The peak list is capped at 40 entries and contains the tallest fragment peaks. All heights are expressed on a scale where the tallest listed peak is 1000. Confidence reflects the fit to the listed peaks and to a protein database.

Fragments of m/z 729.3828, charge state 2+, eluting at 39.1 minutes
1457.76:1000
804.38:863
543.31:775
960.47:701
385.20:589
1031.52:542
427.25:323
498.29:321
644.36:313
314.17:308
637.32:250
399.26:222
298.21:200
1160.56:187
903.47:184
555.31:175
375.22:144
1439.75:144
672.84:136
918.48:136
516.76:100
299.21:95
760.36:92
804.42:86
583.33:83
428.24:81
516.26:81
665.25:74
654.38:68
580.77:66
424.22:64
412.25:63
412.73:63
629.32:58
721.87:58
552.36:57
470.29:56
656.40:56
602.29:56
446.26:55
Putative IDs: {"IALEAGVC(+57.02)TPAVEK": 0.99}
PTMs: carbamidomethylation on C8
Molecular formula: C63H108N16O21S
Precursor mass error: -5.8 ppm
Explained intensity: 86%
Backbone bonds with an ion: 11 of 13
Measured neutral mass: 1456.751 Da
Stretches of unproven order: V12-K14
Marked peaks:
1457.76:1000 [prec]
804.38:863 [y7]
543.31:775 [y5]
960.47:701 [y9]
385.20:589 [internal ALEA]
1031.52:542 [y10]
427.25:323 [b4]
498.29:321 [b5]
644.36:313 [y6]
314.17:308 [internal ALE]
637.32:250 [y12^2]
399.26:222 [a4]
298.21:200 [b3]
1160.56:187 [y11]
903.47:184 [y8]
555.31:175 [b6]
375.22:144 [y3]
1439.75:144 [n/a]
672.84:136 [y13^2]
918.48:136 [n/a]
516.76:100 [n/a]
299.21:95 [n/a]
760.36:92 [n/a]
804.42:86 [n/a]
583.33:83 [n/a]
428.24:81 [y4-18]
516.26:81 [y10^2]
665.25:74 [n/a]
654.38:68 [b7]
580.77:66 [y11^2]
424.22:64 [n/a]
412.25:63 [n/a]
412.73:63 [n/a]
629.32:58 [n/a]
721.87:58 [n/a]
552.36:57 [n/a]
470.29:56 [a5]
656.40:56 [n/a]
602.29:56 [n/a]
446.26:55 [y4]

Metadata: Digestion enzyme: trypsin.